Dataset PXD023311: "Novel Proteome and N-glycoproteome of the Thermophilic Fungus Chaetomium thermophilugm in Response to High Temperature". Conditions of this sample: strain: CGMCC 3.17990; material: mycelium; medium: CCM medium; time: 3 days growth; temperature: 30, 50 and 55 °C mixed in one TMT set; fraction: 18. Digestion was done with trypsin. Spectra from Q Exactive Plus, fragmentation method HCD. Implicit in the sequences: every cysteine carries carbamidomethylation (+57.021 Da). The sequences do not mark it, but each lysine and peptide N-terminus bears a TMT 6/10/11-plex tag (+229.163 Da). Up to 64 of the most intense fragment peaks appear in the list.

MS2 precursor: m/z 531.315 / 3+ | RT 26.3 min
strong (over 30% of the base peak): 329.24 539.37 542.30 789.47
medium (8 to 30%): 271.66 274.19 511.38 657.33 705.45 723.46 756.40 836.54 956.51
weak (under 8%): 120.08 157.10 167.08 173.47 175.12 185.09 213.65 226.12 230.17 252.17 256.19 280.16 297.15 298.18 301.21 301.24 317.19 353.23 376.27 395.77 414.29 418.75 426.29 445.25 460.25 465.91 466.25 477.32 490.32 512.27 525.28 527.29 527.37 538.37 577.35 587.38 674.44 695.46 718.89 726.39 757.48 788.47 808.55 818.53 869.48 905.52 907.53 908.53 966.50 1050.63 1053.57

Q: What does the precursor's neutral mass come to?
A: 1590.923 Da, found by subtracting 1.00728 from the m/z and multiplying the difference by 3.

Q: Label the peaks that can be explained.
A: 175.12 [y1 +R], 317.19 [y3 +AA], 445.25 [y4 +Q], 542.30 [y5 +P], 271.66 [y5^2], 657.33 [y6 +D], 756.40 [y7 +V], 869.48 [y8 +I], 956.51 [y9 +S], 1053.57 [y10 +P], 527.29 [y10^2], 329.24 [b1 +V], 426.29 [b2 +P], 539.37 [b3 +I], 723.46 [b5 +PS], 836.54 [b6 +I], 1050.63 [b8 +VD], 525.28 [y5-NH3], 705.45 [b5-H2O], 818.53 [b6-H2O], 301.24 [a1], 511.38 [a3], 695.46 [a5], 808.55 [a6], 157.10 [int(PS-CO)], 167.08 [int(PS-H2O)], 185.09 [int(PS)], 226.12 [int(PQ)], 280.16 [int(IPS-H2O)], 297.15 [int(PQA)], 298.18 [int(IPS)], 512.27 [int(PSIVD)], 230.17 [cleaved tag]

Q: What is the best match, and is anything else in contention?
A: VPIPSIVDPQAAR (0.99)

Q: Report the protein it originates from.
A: DUF7053 domain-containing protein (CTHT_0031450, G0S4L7, Chaetomium thermophilum), residues 14 to 26.

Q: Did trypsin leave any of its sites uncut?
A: No, none.